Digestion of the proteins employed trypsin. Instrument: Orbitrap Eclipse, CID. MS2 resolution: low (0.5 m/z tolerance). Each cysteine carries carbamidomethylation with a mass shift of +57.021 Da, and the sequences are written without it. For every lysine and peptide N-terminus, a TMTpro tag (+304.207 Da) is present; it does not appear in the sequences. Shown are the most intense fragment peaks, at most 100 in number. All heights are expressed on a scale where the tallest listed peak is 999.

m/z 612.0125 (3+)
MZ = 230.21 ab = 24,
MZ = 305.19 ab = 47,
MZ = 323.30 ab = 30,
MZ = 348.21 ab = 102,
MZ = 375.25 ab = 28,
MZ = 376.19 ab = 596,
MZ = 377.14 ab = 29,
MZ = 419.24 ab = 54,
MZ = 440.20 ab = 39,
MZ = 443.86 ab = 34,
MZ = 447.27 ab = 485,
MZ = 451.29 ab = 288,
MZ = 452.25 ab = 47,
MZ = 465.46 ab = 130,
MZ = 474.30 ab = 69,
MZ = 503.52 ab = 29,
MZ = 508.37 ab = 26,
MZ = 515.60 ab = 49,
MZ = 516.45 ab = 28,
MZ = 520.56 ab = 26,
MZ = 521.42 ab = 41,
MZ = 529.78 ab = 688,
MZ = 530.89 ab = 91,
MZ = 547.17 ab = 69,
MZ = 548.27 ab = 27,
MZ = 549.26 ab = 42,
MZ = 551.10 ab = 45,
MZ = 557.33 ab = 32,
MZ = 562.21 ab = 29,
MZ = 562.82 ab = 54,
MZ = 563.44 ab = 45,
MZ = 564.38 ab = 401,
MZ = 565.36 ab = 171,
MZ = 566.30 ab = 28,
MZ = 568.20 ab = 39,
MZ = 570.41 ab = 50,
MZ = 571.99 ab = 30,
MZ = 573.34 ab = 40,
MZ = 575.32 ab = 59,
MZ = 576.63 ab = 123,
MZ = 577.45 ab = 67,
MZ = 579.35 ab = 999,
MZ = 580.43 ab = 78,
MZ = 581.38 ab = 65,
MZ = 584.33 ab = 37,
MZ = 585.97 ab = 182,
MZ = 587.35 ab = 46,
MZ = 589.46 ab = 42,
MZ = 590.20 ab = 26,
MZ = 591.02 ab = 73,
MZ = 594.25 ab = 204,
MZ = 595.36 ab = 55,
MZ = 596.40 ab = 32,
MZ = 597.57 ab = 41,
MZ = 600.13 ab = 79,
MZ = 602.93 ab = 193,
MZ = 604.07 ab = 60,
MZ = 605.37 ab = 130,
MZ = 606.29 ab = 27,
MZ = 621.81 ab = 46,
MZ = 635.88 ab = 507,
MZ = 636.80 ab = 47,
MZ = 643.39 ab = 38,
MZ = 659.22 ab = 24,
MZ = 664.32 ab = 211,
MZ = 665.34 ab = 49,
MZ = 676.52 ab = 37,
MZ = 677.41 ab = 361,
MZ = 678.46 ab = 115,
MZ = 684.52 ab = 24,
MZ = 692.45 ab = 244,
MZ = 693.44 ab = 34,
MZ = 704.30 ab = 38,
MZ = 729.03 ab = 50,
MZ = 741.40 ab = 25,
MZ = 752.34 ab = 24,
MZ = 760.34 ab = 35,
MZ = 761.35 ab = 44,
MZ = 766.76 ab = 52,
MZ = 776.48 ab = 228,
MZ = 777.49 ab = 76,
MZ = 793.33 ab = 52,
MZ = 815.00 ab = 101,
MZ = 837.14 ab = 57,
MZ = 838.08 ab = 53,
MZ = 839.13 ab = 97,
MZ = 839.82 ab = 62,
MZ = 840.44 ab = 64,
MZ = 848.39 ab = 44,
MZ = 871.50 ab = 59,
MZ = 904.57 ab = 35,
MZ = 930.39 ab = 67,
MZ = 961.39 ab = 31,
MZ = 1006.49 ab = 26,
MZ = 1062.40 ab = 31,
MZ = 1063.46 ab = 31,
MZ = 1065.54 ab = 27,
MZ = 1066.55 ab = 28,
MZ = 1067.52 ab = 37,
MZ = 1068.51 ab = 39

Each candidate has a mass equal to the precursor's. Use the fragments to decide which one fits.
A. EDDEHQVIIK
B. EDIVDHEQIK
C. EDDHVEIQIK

A (EDDEHQVIIK). b and y ions matched in the spectrum: 17 for A, 8 for B and 10 for C.

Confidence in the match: 0.99
Fragment assignments:
348.21 y6+++
451.29 y1+
452.25 y1+ isotope
465.46 b5++
529.78 b6++
549.26 b2+
564.38 y2+
565.36 y2+ isotope
579.35 b7++
585.97 y7++
635.88 b8++
643.39 y8++
664.32 b3+
665.34 b3+ isotope
677.41 y3+
678.46 y3+ isotope
692.45 b9++
776.48 y4+
777.49 y4+ isotope
793.33 b4+
904.57 y5+
930.39 b5+